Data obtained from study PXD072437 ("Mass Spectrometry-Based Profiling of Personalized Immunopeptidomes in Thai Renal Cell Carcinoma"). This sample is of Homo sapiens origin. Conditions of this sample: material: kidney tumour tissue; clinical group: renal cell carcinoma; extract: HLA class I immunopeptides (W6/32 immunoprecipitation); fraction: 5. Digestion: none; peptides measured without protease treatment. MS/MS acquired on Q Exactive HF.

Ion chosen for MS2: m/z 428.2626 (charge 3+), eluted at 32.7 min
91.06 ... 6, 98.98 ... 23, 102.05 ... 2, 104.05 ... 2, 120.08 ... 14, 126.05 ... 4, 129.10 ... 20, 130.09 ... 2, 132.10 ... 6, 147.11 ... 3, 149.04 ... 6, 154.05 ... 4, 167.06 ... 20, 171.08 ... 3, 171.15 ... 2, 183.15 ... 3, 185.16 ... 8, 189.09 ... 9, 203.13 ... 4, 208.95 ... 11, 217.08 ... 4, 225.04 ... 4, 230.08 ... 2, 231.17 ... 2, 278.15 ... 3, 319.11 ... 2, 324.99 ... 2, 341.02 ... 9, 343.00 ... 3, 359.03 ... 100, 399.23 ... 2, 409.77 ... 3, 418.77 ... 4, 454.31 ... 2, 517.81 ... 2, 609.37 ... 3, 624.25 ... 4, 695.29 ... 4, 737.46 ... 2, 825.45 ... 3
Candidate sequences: {"SELREPLKVVL": "90%"}
Modified residues: none
Molecular formula: C58H103N15O17
Precursor error: +0.3 ppm
Bond coverage: 4 of 10
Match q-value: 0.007
Protein: AP-5 complex subunit beta-1 (AP5B1, Q2VPB7)
Residues: 513-523
Taxon: Homo sapiens
Observed mass: 1281.766 Da
Order taken from the database: S1-E2, L3-L7, K8-V9
Ion assignments: 132.10 = y1, 231.17 = y2, 217.08 = b2, 825.45 = b7, 517.81 = b9-H2O^2, 189.09 = a2, 102.05 = E immonium